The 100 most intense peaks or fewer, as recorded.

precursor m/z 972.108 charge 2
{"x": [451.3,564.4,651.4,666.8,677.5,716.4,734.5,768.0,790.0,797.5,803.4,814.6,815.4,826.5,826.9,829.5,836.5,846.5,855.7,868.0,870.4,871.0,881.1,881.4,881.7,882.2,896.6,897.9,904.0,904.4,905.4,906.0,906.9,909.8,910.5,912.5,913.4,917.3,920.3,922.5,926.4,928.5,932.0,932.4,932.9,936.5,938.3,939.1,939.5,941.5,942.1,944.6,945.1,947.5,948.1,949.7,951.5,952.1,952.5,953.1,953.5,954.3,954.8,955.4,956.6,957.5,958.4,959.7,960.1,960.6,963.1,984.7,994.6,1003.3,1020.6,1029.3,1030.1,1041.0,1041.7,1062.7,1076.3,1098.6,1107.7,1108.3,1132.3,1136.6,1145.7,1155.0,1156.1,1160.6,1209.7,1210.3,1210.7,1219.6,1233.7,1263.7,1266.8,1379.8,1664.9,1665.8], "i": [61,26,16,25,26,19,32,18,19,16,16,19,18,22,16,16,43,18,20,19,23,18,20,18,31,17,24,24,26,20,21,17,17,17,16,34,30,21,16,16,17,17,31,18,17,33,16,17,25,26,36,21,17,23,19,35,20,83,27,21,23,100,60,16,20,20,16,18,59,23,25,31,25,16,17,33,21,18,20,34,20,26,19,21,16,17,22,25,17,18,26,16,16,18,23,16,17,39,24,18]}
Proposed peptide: (tmtpro)-TLTTDILFGLLK(tmtpro)
Estimated confidence: 90%
Elemental formula: C79[13C]14H157N15[15N]4O24
Theoretical neutral mass: 1942.2000 Da
Intensity explained: 18%
Bonds covered: 7 of 11
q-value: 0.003
From protein: Probable ATP-dependent RNA helicase DHX40 (DHX40, Q8IX18)
Species: Homo sapiens
Marked peaks:
  451.3 y1
  564.4 y2
  677.5 y3
  734.5 y4
  836.5 b5
  881.7 y5
  949.7 b6
  963.1 p-H2O^2
  994.6 y6
  1062.7 b7
  1107.7 y7
  1209.7 b8
  1266.8 b9
  1379.8 b10

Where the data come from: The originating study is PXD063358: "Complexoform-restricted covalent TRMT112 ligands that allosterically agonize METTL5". This sample is of Homo sapiens origin. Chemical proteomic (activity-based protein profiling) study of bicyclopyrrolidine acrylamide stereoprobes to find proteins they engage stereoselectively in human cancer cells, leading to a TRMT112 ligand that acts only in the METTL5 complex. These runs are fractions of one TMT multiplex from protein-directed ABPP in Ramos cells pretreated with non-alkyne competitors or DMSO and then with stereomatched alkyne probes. Sample conditions: strain: Ramos; material: cells; extract: streptavidin enrichment of probe-labelled proteins (protein-directed ABPP); method: TMT multiplex, MS3, Orbitrap; multiplexed conditions: DMSO or competitors FWG-1A, FWG-1B, FWG-2A, FWG-2B (50 µM, 3 h) followed by alkyne probes FWG-3A, FWG-3B, FWG-4A, FWG-4B (10 µM, 1 h); fraction: 01. Enzymatic digestion was performed using trypsin. Fragmentation method: CID. The fragment scans are low resolution (about ±0.5 m/z).